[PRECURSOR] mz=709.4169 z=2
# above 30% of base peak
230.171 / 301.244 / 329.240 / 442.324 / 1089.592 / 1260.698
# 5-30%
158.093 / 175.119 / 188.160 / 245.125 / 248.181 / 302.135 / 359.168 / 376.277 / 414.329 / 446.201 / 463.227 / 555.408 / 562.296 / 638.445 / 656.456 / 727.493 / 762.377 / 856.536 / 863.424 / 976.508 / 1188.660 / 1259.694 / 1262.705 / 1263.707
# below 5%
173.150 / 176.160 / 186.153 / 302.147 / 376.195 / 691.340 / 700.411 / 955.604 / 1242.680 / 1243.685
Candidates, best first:
1) [TMT6plex]-VILTAEVSGGSR (99%)
Modifications: a TMT 6/10/11-plex tag on the N-terminus; Molecular formula: C58[13C]4H109N16[15N]O20; Calculated monoisotopic mass: 1416.8139 Da; Precursor error: +3.7 ppm; Intensity explained: 76%; Source protein: Sortilin (Sort1, Q6PHU5); Position in protein: 180-191; Species: Mus musculus; Precursor neutral mass: 1416.819 Da; Order taken from the database: G9-S11
Matched peaks: y1-NH3 at 158.09, y1 at 175.12, whole tag at 230.17, y2-NH3 at 245.13, a1 at 301.24, int(TAE) at 302.14, y3-NH3 at 302.15, b1 at 329.24, y4-NH3 at 359.17, y4 at 376.20, a2 at 414.33, b2 at 442.32, y5-NH3 at 446.20, y5 at 463.23, b3 at 555.41, y6 at 562.30, b4-H2O at 638.45, b4 at 656.46, y7 at 691.34, p-H2O 2+ at 700.41, b5 at 727.49, y8 at 762.38, b6 at 856.54, y9 at 863.42, b7 at 955.60, y10 at 976.51, y11 at 1089.59

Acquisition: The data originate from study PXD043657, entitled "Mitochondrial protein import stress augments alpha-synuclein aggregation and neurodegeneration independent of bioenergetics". Sampled organism(s): Mus musculus. Conditions of this sample: material: spinal cord, Triton X-100 insoluble fraction; extract: 0.5% Triton X-100 insoluble fraction. Digestion enzyme: trypsin. Measured on Orbitrap Fusion Lumos.